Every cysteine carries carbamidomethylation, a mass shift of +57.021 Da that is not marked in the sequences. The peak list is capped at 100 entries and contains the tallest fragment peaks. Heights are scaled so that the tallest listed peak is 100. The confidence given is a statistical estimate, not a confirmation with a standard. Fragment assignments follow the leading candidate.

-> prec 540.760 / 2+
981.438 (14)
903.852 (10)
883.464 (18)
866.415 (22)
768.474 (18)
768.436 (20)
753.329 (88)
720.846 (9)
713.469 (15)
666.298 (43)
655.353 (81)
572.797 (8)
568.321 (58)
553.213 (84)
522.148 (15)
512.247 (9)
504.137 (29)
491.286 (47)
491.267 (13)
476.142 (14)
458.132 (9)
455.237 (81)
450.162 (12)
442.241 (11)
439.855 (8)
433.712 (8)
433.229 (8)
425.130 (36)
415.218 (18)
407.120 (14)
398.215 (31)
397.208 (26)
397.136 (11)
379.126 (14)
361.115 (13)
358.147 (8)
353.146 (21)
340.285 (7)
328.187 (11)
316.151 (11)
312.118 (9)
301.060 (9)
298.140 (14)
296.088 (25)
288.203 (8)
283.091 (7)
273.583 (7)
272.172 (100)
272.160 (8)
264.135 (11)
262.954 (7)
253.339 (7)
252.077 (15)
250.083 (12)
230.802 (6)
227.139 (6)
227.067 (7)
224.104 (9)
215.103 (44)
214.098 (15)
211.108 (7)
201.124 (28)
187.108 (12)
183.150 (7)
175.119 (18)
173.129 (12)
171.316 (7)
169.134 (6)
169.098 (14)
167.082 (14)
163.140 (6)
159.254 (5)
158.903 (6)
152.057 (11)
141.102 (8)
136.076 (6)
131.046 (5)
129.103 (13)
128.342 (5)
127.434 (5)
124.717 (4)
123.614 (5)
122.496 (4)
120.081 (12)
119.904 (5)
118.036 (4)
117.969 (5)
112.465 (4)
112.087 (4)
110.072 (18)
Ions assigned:
mz,ion
175.119,y1 +R
272.172,y2 +P
553.213,y5 +GGS(ph)
666.298,y6 +L
753.329,y7 +S
866.415,y8 +I
433.712,y8++
981.438,y9 +D
215.103,b2 +VD
328.187,b3 +I
415.218,b4 +S
398.215,y4-H3PO4
455.237,y5-H3PO4
568.321,y6-H3PO4
655.353,y7-H3PO4
768.436,y8-H3PO4
883.464,y9-H3PO4
397.208,b4-H2O
187.108,a2
173.129,int. IS-CO
201.124,int. IS
298.140,int. DIS-H2O
316.151,int. DIS
112.087,imm(R-NH3)
Assignment: VDISLGGS(ph)PR - 99%
PTMs: phosphorylation on S8
Molecular formula: C42H74N13O18P
Calculated monoisotopic mass: 1079.5012 Da
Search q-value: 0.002
Species: Mus musculus
Residues the ladder does not order: G6-S8

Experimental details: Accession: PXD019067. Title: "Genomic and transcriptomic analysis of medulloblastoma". Source organism: Mus musculus. Sample details: material: cerebellar neural progenitor cells (primary culture); extract: phosphopeptides. Enzyme: trypsin. The mass spectrometer used for acquisition was LTQ Orbitrap Elite.